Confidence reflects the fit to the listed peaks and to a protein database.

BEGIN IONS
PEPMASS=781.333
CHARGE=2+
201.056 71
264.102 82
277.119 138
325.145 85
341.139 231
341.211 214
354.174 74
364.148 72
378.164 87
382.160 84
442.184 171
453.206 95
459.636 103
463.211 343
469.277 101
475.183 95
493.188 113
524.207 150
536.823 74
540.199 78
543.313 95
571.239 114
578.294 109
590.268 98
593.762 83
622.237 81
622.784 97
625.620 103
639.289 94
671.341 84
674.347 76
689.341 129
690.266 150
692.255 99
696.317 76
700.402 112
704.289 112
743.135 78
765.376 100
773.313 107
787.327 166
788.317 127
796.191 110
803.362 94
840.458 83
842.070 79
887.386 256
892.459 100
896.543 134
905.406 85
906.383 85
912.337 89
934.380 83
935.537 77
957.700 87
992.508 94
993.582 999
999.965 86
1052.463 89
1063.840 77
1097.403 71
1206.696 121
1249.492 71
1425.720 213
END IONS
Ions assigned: 463.211 y3; 934.380 y8
Ranked matches:
1. STPADRNGGQDQC(cam)R (toss-up, 60%)

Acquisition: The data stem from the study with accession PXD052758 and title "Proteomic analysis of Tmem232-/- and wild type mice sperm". Sampled organism(s): Mus musculus. Sample details: material: sperm from caudal epididymis; time: 8 weeks old; multiplexed genotypes: Tmem232 knockout and wild type. Digest: trypsin. Tandem mass spectra were obtained on timsTOF Pro. The peak lists were processed by MaxQuant, which moves fragments of known charge to their 1+ m/z.